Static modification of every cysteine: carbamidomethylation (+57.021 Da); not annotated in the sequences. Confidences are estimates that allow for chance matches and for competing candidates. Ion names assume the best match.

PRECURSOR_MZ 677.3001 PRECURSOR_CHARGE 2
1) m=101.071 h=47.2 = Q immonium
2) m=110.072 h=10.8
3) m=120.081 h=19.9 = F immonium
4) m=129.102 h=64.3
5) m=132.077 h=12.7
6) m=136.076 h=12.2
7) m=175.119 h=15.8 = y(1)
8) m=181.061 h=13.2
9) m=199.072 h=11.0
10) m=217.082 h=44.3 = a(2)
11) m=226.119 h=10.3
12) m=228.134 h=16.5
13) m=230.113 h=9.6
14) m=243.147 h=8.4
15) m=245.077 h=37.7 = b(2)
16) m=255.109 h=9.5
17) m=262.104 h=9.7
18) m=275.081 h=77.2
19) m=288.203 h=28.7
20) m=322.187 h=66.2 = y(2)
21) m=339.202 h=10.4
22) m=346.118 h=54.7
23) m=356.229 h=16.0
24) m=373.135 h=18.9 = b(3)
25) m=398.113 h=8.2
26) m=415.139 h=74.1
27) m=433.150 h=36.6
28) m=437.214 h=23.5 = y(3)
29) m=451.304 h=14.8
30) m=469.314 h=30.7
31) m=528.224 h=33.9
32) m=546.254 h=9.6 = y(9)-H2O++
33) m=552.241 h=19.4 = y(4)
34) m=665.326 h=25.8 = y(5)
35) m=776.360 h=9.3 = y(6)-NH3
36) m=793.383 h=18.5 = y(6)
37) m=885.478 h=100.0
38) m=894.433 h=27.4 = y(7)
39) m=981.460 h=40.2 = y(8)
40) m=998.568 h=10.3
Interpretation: DEQSTQIDDFR
Est. probability: 99%
Modifications: none
Elemental formula: C55H84N16O24
Share of listed intensity explained: 38%
Bond coverage: 9 of 10
From protein: Tropomyosin (NEMVEDRAFT_v1g109978, A7S9G3)
Location: 212-222
Protein's organism: Nematostella vectensis
Precursor neutral mass: 1352.586 Da
Order taken from the database: D1-E2

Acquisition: Species sampled: Nematostella vectensis. The protease used was trypsin. Data were collected with HCD fragmentation on Q Exactive.